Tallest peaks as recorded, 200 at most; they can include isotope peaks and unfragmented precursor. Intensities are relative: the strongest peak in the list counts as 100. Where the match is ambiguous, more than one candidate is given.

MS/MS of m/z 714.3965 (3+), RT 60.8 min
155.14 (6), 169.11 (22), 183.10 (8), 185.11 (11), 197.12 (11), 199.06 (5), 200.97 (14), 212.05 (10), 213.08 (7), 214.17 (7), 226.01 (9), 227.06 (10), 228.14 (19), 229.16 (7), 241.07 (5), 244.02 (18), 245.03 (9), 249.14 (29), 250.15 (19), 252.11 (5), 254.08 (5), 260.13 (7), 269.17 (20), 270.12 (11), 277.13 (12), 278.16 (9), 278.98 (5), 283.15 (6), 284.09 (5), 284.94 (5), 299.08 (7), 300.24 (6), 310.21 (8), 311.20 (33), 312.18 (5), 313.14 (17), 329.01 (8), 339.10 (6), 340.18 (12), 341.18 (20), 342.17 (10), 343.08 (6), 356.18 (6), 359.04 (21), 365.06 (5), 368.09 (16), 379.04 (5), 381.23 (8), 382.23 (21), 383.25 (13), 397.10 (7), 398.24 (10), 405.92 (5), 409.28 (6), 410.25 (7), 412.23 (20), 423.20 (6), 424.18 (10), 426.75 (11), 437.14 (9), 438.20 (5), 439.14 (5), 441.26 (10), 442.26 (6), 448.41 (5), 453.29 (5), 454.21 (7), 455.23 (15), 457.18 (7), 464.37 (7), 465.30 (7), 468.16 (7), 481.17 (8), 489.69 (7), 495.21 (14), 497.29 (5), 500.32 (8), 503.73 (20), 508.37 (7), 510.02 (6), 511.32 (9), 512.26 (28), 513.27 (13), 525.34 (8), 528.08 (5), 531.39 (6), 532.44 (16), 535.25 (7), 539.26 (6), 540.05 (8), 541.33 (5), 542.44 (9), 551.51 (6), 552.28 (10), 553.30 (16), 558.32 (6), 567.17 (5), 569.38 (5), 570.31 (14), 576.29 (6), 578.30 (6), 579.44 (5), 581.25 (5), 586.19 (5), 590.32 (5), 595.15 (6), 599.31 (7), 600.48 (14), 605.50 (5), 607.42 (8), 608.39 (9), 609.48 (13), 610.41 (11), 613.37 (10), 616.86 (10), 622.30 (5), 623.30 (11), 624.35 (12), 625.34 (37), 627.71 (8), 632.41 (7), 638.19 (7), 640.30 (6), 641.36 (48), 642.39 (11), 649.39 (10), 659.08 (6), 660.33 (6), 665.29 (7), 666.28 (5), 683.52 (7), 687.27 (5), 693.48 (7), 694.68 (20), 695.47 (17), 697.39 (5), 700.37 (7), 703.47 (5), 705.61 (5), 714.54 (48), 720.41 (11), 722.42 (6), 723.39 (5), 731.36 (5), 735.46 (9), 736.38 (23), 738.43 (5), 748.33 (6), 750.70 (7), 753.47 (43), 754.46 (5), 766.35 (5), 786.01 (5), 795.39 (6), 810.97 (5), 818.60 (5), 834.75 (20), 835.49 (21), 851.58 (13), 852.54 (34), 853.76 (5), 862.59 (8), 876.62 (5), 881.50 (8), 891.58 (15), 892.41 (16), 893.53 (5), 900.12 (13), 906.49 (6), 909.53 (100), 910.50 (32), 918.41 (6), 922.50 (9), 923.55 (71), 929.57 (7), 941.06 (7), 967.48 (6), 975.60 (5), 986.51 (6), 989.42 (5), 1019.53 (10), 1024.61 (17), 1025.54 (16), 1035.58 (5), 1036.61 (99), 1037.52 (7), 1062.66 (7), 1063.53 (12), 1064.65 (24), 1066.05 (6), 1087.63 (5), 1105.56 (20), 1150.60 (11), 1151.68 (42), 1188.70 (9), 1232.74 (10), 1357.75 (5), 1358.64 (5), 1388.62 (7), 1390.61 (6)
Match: LGGLTQAPGNPVLAVQINQDK[Label:13C(6)15N(2)] (0.99)
Precursor mass error: -2.6 ppm; Intensity explained: 36%; Cleavages seen: 17 of 20; From protein: Splicing factor U2AF 65 kDa subunit (U2AF2, P26368); Organism: Homo sapiens; Observed mass: 2140.168 Da; Residues the ladder does not order: L1-G3, T5-Q6
Fragment assignments: y1 155.14, b3 228.14, y2-18 252.11, y2 270.12, y5^2+ or a4 313.14, b4 341.18, y3-17 381.23, y3 398.24, y7^2+ 426.75, b10^2+ 455.23, b11^2+ 503.73, y4 512.26, b6-18 552.28, b12^2+ or b6-17 553.30, b6 570.31, a7 613.37, y11^2+ 616.86, b7-17 624.35, y5 625.34, b7 641.36, b7 isotope 642.39, b8-18 720.41, y6-17 736.38, b8 738.43, y6 753.47, y6 isotope 754.46, b9 795.39, y7-17 835.49, y7 852.54, b10 909.53, b10 isotope 910.50, y8 923.55, y9-17 1019.53, y9 1036.61, y9 isotope 1037.52, b12 1105.56, y11 1232.74

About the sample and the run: Origin (species): Homo sapiens. Sample conditions: strain: HEK293 Flp-In T-REx; material: whole cell lysate; medium: SILAC DMEM high glucose with 10% dialyzed FBS; time: 72 h after siRNA transfection; silac mix: TRABD siRNA versus non-targeting siRNA. Protease for the digest: trypsin. Instrument: Orbitrap Ascend (fragmentation by HCD). Low-resolution MS/MS; allow 0.5 m/z on fragment masses.